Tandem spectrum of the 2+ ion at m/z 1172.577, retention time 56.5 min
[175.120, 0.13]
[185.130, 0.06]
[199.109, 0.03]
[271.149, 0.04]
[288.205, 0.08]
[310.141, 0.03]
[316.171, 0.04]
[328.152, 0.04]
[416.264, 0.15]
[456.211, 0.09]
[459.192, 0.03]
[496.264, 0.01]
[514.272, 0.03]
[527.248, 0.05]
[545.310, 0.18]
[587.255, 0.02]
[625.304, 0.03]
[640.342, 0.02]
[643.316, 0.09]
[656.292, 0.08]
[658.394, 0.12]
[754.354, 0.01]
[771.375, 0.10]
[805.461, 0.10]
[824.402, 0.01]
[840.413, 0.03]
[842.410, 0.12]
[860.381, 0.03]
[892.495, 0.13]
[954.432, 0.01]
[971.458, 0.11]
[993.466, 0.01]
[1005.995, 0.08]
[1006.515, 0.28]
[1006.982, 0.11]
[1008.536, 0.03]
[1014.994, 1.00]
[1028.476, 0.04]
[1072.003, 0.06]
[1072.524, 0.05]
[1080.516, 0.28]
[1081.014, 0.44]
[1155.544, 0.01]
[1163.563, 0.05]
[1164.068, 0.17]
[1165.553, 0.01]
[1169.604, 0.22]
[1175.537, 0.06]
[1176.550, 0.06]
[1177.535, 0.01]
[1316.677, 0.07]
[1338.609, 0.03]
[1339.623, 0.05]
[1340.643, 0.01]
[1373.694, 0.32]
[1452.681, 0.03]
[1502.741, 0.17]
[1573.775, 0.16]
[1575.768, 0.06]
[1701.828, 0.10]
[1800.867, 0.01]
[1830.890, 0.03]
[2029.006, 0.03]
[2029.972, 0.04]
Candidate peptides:
* LAMPTEQAEGFYNSFLEQLR (high)
Modifications: none
Matched intensity: 86%
Source protein: D-aminoacyl-tRNA deacylase 1 (DTD1, Q8TEA8)
Residues: 95-114
Taxon: Homo sapiens
Order taken from the database: L1-A2, P4-T5
Explained peaks:
175.120 → y1
185.130 → b2
199.109 → int PT
288.205 → y2
310.141 → int PTE-H2O
316.171 → b3
328.152 → int PTE
416.264 → y3
456.211 → int PTEQ
459.192 → int MPTE
496.264 → b5-H2O
514.272 → b5
527.248 → int PTEQA
545.310 → y4
625.304 → b6-H2O
643.316 → b6
656.292 → int PTEQAE
658.394 → y5
754.354 → b7-NH3
771.375 → b7
805.461 → y6
824.402 → b8-H2O
842.410 → b8
892.495 → y7
954.432 → b9-NH3
971.458 → b9
1005.995 → y17-H2O^2
1014.994 → y17^2
1028.476 → b10
1072.003 → y18-NH3^2
1080.516 → y18^2
1081.014 → y18^2 M+1
1163.563 → p-H2O^2
1164.068 → p-NH3^2
1169.604 → y9
1175.537 → b11
1176.550 → b11 M+1
1316.677 → y10
1338.609 → b12
1339.623 → b12 M+1
1373.694 → y11
1502.741 → y12
1573.775 → y13
1701.828 → y14
1830.890 → y15

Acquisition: The sample under study is from Homo sapiens. Ion dissociation was performed by HCD.